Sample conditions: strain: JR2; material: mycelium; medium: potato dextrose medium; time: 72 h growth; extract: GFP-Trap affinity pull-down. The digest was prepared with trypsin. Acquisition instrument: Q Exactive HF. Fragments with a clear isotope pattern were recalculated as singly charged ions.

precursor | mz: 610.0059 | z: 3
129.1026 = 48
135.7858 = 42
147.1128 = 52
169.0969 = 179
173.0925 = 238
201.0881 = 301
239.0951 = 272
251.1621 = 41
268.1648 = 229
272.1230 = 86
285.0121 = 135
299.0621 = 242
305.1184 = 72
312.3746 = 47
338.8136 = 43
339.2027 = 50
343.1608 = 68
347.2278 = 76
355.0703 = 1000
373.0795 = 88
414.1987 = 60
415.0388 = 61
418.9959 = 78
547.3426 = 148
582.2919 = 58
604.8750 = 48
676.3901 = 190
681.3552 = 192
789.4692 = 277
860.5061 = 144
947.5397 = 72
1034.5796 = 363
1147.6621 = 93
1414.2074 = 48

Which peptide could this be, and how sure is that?
AEAAAPAVISSALESLSIK, probability 99%

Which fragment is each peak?
147.1128 y1, 347.2278 y3, 547.3426 y5, 676.3901 y6, 789.4692 y7, 860.5061 y8, 947.5397 y9, 1034.5796 y10, 1147.6621 y11, 201.0881 b2, 272.1230 b3, 343.1608 b4, 414.1987 b5, 582.2919 b7, 681.3552 b8, 129.1026 y1-H2O, 173.0925 a2, 169.0969 internal AP, 268.1648 internal PAV, 339.2027 internal APAV

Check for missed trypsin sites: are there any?
It has none.

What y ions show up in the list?
y1, y3, y5, y6, y7, y8, y9, y10 and y11.